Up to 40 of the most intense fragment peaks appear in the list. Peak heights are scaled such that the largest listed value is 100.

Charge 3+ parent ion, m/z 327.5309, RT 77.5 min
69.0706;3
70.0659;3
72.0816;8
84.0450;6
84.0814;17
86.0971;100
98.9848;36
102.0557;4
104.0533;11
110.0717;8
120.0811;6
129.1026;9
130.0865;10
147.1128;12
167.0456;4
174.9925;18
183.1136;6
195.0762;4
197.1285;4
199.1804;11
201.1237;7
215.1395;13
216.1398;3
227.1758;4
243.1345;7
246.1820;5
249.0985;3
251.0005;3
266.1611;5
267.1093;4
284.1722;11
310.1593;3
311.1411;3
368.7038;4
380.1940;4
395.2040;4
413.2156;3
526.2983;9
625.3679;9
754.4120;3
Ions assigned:
y1 147.11
y2 284.17
y3 413.22
y4 526.30
y5 625.37
y6 754.41
b2 227.18
y1-18 129.10
y1-17 130.09
y2-18 266.16
y3-18 395.20
y6-18^2 368.70
a2 199.18
int. LE-28 215.14
int. LE 243.13
int. EH-18 249.10
int. EH 267.11
int. LEH 380.19
imm V 72.08
imm E-18 84.05
imm K-17 84.08
imm L/I 86.10
imm E 102.06
imm H 110.07
Best match: LLEVLEHK
ID confidence: 0.99
Formula: C45H77N11O13; Monoisotopic mass: 979.5702 Da; Mass error: +0.7 ppm; Intensity explained: 70%; Backbone bonds with an ion: 6 of 7; Protein match: 5-oxoprolinase (OXP1, P28273); Position in protein: 55-62; Neutral mass: 979.571 Da; Residues whose order the peaks leave open: none

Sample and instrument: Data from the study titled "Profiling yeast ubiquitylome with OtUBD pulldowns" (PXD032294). The sample was taken from Saccharomyces cerevisiae. Proteolytic enzyme: trypsin. Data acquired on Q Exactive.